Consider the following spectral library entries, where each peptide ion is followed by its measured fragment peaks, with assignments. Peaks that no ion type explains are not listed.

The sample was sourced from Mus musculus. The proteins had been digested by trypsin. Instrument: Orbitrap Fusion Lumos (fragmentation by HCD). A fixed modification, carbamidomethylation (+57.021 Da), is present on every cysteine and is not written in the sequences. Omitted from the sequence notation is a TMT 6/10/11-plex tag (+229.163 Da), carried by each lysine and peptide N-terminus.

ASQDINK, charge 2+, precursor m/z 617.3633
230.170	999 = cleaved tag;
273.212	236 = a1;
301.207	314 = b1;
331.125	30 = int. SQD;
360.245	64 = a2;
370.229	21 = b2-H2O;
376.276	261 = y1;
388.239	122 = b2;
473.292	63 = y2-NH3;
488.303	84 = a3;
490.319	283 = y2;
516.298	175 = b3;
603.403	470 = y3;
608.359	94 = precursor-H2O++;
608.851	195 = precursor-NH3++;
613.314	26 = b4-H2O;
631.325	983 = b4;
716.414	21 = a5;
718.429	180 = y4;
744.409	234 = b5;
829.461	44 = y5-NH3;
846.488	120 = y5;
858.451	221 = b6;
915.508	32 = y6-H2O;
916.494	41 = y6-NH3;
933.520	370 = y6
Probability: 99%